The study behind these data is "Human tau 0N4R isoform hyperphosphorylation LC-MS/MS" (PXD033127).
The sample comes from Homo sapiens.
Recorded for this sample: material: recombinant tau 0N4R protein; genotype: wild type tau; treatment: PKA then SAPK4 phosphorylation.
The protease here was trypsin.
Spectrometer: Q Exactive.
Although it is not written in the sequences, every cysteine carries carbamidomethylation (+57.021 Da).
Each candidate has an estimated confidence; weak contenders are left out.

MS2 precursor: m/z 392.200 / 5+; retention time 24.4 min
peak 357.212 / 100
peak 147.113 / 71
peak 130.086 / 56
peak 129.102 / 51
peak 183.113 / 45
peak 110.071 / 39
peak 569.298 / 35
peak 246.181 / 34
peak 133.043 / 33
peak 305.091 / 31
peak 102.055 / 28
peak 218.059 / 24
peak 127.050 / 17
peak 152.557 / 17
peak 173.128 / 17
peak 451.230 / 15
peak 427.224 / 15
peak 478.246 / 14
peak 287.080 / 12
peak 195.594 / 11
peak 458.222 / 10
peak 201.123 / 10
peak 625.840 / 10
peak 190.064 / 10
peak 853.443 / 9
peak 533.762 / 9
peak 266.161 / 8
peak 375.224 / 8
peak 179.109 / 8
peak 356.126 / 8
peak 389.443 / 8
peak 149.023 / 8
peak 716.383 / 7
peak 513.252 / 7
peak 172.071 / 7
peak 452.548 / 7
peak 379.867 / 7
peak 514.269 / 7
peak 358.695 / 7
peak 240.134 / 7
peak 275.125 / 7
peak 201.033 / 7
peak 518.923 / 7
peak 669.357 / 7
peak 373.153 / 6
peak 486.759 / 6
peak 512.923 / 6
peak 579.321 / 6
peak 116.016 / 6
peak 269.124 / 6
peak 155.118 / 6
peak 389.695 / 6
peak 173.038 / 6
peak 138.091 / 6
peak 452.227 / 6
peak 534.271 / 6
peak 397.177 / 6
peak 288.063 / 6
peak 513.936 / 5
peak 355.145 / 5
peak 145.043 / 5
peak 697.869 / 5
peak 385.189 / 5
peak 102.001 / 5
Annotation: none
Sequences that fit: unknown
Precursor neutral mass: 1955.964 Da